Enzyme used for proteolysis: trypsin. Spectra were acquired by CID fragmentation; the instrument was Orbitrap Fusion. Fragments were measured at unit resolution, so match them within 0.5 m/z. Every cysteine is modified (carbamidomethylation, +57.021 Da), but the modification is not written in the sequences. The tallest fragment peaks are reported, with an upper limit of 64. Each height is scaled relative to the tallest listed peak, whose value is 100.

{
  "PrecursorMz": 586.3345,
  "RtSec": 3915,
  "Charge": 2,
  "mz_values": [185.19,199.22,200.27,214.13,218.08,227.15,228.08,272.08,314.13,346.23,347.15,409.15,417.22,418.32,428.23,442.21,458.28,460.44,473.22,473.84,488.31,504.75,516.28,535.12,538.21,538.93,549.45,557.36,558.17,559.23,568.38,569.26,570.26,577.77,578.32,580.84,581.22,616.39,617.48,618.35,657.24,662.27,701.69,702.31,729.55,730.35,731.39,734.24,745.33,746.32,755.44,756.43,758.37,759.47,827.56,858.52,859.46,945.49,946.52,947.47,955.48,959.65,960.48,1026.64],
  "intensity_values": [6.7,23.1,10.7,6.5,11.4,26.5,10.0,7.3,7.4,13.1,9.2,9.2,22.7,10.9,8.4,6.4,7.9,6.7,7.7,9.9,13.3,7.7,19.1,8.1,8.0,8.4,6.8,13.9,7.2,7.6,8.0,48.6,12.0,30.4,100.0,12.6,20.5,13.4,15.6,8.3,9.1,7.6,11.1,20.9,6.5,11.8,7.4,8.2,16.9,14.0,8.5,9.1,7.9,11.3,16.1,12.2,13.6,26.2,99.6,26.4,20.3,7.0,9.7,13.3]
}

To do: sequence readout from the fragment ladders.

The precursor, m/z 586.3345 with charge state 2+, has neutral mass 1170.654 Da.

Reading from the C-terminal end, the y series starts at water plus a proton (19.018):
y2 218.08: +199.06 = a gap (could be A + K/Q, in either order)
y3 346.23: +128.15 = K/Q
y4 417.22: +70.99 = A
y5 488.31: +71.09 = A
y6 616.39: +128.08 = K/Q
y7 745.33: +128.94 = E
y8 858.52: +113.19 = L/I
y9 945.49: +86.97 = S
Remaining mass between the last y ion and MH+: 226.17 = a gap (could be E + P, or L/I + L/I, in either order)

We read the b series from the N-terminus, starting from a proton (1.007):
b2 227.15: +226.14 = a gap (could be E + P, or L/I + L/I, in either order)
b3 314.13: +86.98 = S
b? 755.44: +441.31 = a stretch that the mass alone does not identify

Putting the steps together: <gap 226.14>SLE(K/Q)AA(K/Q)<gap 199.06>. This is not a full sequence. L = Leu or Ile.

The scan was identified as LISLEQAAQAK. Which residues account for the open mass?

226.14: LI, 226.168 by calculation
199.06: AK, 199.132 by calculation
Its calculated mass is 1170.661 Da, and the precursor gives 1170.654.

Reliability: 99%
Interpreted peaks:
  199.22 a2
  218.08 y2
  227.15 b2
  314.13 b3
  346.23 y3
  417.22 y4
  473.22 y9^2+
  488.31 y5
  538.21 b5-H2O
  577.77 parent-H2O^2+
  578.32 parent-NH3^2+
  616.39 y6
  745.33 y7
  755.44 b7
  858.52 y8
  945.49 y9